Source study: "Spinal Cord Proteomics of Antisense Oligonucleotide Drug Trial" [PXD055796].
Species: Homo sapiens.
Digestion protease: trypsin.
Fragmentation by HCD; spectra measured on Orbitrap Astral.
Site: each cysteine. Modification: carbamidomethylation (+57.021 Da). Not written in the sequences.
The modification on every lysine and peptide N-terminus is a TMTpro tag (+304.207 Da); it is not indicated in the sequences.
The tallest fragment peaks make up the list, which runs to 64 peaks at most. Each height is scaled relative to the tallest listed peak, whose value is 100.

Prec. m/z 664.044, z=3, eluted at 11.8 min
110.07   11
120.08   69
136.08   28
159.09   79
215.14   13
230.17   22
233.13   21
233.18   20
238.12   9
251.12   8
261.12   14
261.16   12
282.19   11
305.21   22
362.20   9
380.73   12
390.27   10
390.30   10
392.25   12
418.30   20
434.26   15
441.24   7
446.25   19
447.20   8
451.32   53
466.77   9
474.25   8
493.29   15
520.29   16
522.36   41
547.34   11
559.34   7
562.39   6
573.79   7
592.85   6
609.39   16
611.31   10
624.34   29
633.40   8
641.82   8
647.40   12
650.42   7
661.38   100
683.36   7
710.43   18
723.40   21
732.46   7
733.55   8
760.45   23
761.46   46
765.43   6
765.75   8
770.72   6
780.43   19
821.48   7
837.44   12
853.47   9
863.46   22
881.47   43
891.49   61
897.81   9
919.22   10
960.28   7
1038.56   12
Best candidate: ELNVMFIETSAK
Reliability: 99%
Modified residues: only the fixed ones; Matched intensity: 38%; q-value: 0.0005; Protein match: Ras-related protein Rab-6A (RAB6A, P20340); Organism: Homo sapiens; Neutral mass: 1989.110 Da
Identified fragments:
451.32: y1
522.36: y2
609.39: y3
710.43: y4
434.26: b1
547.34: b2
661.38: b3
760.45: b4
891.49: b5
1038.56: b6
732.46: a4
120.08: immonium F
305.21: cleaved tag